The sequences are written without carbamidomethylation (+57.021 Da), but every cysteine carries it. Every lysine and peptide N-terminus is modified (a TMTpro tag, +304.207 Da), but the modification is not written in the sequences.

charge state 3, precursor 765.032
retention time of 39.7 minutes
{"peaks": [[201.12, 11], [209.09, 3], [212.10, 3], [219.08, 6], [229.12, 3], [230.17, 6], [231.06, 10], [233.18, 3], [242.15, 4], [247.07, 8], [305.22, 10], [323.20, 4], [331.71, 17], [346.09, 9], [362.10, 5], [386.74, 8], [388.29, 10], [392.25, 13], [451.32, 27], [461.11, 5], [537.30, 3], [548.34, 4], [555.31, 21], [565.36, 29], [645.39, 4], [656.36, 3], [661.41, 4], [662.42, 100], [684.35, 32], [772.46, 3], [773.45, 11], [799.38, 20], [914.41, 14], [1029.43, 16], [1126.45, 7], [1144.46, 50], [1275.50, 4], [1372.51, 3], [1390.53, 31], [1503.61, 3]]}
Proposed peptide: SYEDDDDMDLQPNK (very high)
Mods: only the fixed ones
Molecular formula: C84[13C]14H151N19[15N]4O37S
Intensity explained: 94%
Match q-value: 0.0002
Source protein: Mini-chromosome maintenance complex-binding protein (MCMBP, Q9BTE3)
Residues: 167-180
Assigned peaks:
451.32,y1
565.36,y2
662.42,y3
331.71,y3^2
392.25,b1
555.31,b2
684.35,b3
799.38,b4
914.41,b5
1029.43,b6
1144.46,b7
1275.50,b8
1390.53,b9
1503.61,b10
548.34,y2-17
645.39,y3-17
323.20,y3-17^2
772.46,y4-18
773.45,y4-17
537.30,b2-18
1126.45,b7-18
1372.51,b9-18
656.36,a3
201.12,int(DL-28)
212.10,int(PN)
219.08,int(DM-28)
229.12,int(DL)
231.06,int(DD)
242.15,int(LQ)
247.07,int(DM)
346.09,int(DDD)
362.10,int(DDM)
461.11,int(DDDD)
305.22,intact tag

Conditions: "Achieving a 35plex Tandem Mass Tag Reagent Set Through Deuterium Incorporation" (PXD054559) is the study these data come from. Derived from Homo sapiens. Conditions of this sample: material: cells. Protease for the digest: trypsin. The experiment used HCD for fragmentation.